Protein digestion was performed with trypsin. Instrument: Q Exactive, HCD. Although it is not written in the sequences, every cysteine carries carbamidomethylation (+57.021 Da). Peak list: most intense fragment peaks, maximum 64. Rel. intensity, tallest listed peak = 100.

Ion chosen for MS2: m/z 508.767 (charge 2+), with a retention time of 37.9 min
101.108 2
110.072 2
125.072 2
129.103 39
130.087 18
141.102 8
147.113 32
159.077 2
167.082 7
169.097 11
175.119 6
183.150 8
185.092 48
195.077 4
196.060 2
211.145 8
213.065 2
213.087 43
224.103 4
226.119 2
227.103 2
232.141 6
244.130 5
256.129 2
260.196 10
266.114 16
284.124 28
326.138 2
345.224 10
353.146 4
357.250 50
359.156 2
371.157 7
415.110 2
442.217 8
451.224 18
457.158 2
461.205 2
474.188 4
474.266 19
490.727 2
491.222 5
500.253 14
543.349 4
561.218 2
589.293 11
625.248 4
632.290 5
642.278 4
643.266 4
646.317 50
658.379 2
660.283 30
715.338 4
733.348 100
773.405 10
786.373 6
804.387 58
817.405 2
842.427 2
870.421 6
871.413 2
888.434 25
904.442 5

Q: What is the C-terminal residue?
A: Lysine (K).

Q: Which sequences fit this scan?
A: KDDDSVPLK [near certain, 99%]

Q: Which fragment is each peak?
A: 147.113 -> y1 | 260.196 -> y2 | 357.250 -> y3 | 543.349 -> y5 | 658.379 -> y6 | 773.405 -> y7 | 888.434 -> y8 | 244.130 -> b2 | 359.156 -> b3 | 474.188 -> b4 | 561.218 -> b5 | 660.283 -> b6 | 870.421 -> b8 | 129.103 -> y1-18 | 130.087 -> y1-17 | 871.413 -> y8-17 | 226.119 -> b2-18 | 227.103 -> b2-17 | 457.158 -> b4-17 | 642.278 -> b6-18 | 643.266 -> b6-17 | 101.108 -> a1 | 632.290 -> a6 | 842.427 -> a8 | 500.253 -> precursor-17^2

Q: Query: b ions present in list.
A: b2, b3, b4, b5, b6 and b8.